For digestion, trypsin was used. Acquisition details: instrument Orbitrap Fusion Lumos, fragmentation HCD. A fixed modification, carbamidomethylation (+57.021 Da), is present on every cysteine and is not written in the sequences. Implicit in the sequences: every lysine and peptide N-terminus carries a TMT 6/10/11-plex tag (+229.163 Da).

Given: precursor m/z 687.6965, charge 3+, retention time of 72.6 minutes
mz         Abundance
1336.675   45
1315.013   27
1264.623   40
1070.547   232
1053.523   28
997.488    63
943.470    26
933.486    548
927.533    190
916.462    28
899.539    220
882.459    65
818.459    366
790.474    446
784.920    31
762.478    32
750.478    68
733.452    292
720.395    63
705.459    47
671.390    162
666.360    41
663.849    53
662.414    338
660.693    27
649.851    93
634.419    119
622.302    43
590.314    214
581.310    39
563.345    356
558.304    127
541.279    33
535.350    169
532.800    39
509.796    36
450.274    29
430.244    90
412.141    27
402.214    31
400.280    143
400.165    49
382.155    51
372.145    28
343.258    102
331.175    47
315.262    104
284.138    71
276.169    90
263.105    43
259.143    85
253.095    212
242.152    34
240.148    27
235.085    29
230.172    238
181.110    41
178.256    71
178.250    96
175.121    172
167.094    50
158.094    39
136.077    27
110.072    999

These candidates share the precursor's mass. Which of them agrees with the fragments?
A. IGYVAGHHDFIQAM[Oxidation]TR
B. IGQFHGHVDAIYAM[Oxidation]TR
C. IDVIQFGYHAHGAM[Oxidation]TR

Candidate A. Matches among the b and y ions: 16 for A, 4 for B and 3 for C.

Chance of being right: 99%
Assignments:
110.072  imm H
136.077  imm Y
158.094  y1-NH3+
175.121  y1+
230.172  intact tag
242.152  int(IQ)
253.095  int(HD)
259.143  y2-NH3+
263.105  int(DF)
276.169  y2+
315.262  a1+
343.258  b1+
400.165  int(HDF)
400.280  b2+
430.244  y4-CH4SO+
532.800  b8++
535.350  a3+
558.304  y5-CH4SO+
563.345  b3+
581.310  b9-H2O++
590.314  b9++
622.302  y5+
634.419  a4+
662.414  b4+
663.849  b10++
666.360  precursor-CH4SO+++
671.390  y6-CH4SO+
705.459  a5+
720.395  b11++
733.452  b5+
762.478  a6+
790.474  b6+
818.459  y7-CH4SO+
882.459  y7+
899.539  a7+
927.533  b7+
933.486  y8-CH4SO+
997.488  y8+
1070.547  y9-CH4SO+
1264.623  y11-CH4SO+